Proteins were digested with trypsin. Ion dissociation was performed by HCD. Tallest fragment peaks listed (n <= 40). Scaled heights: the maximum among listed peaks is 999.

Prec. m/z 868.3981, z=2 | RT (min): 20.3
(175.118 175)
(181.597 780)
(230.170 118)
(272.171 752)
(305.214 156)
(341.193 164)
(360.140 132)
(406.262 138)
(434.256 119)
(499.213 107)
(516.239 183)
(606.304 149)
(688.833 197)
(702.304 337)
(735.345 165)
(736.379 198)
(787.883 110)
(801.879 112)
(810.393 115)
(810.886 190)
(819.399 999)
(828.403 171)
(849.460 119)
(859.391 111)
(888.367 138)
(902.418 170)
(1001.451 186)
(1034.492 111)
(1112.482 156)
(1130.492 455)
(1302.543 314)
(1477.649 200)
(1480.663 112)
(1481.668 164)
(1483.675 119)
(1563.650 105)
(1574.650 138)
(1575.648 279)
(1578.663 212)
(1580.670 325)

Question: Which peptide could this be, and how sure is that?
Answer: {"[+304.2071]-EGDELGEGERPED": "high"}

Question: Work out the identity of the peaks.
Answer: 305.214 whole tag, 360.140 y3+, 406.262 a1+, 434.256 b1+, 499.213 y4-NH3+, 516.239 y4+, 606.304 b3+, 688.833 b10++, 702.304 y6+, 735.345 b4+, 801.879 b12++, 859.391 precursor-H2O++, 888.367 y8+, 1001.451 y9+, 1034.492 b7+, 1112.482 y10-H2O+, 1130.492 y10+, 1302.543 y12+

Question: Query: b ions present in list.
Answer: b1, b3, b4, b7, b10 and b12.